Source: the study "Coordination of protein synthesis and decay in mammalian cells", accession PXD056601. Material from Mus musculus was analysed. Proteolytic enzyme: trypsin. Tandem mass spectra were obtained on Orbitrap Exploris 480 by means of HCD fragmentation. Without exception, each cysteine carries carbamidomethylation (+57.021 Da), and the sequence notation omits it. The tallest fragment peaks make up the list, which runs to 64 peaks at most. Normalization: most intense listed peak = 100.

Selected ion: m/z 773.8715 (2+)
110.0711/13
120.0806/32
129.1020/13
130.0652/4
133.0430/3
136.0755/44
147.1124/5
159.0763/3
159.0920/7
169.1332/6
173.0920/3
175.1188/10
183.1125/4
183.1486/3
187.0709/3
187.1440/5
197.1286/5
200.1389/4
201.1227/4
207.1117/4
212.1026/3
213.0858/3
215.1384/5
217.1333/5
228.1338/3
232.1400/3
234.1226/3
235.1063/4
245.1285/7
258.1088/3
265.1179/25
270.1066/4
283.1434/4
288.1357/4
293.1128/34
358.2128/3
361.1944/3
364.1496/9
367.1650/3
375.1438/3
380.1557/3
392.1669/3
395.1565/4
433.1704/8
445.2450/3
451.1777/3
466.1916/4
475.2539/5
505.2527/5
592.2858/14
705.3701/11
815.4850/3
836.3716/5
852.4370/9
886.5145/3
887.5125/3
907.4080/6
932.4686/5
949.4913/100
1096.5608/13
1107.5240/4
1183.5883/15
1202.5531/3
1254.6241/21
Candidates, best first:
1. YEASFPFLSLCGR [99%]
Calculated mass: 1545.7286 Da | Cleavages seen: 11 of 12 | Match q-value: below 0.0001 | Taxon: Mus musculus | Precursor neutral mass: 1545.728 Da | Residues the ladder does not order: Y1-E2
Labelled peaks:
F immonium 120.0806
C(cam) immonium 133.0430
Y immonium 136.0755
int AS 159.0763
y1 175.1188
int LS-H2O 183.1125
int LS 201.1227
int SF-CO 207.1117
int FP-CO 217.1333
y2 232.1400
int SF 235.1063
int FP 245.1285
a2 265.1179
b2 293.1128
int PFL 358.2128
b3 364.1496
y3-NH3 375.1438
y3 392.1669
b4-H2O 433.1704
int PFLS 445.2450
b4 451.1777
y8++ 475.2539
y4 505.2527
y5 592.2858
y6 705.3701
y7 852.4370
y8-NH3 932.4686
y8 949.4913
y9 1096.5608
y10 1183.5883
y11 1254.6241